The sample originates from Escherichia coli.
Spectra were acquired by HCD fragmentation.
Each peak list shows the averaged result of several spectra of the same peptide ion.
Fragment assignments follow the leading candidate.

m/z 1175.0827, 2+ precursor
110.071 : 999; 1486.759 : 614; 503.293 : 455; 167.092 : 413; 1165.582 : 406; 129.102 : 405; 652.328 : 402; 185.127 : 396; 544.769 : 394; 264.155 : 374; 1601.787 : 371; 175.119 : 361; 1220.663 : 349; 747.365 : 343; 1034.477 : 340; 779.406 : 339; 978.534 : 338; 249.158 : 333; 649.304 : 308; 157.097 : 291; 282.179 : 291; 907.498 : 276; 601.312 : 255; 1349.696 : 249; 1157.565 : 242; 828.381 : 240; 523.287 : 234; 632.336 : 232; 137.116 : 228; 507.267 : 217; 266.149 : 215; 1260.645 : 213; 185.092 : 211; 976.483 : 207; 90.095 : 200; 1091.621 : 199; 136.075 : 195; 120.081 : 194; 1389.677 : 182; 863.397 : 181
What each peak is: 175.119 = y1, 503.293 = y5, 632.336 = y6, 779.406 = y7, 907.498 = y8, 978.534 = y9, 1091.621 = y10, 1220.663 = y11, 1349.696 = y12, 1486.759 = y13, 1601.787 = y14, 976.483 = y17++, 185.092 = b2, 649.304 = b6, 863.397 = b8, 266.149 = b3-H2O, 157.097 = a2, 185.127 = int. IA, 110.071 = imm. H, 120.081 = imm. F
Ranking: {"SPVNHNVDHEEIAKFEAVASR": "99%"}
PTMs: none | Formula: C101H157N31O34 | Calculated mass: 2348.1509 Da | From protein: Ubiquinone biosynthesis O-methyltransferase (ubiG, P17993)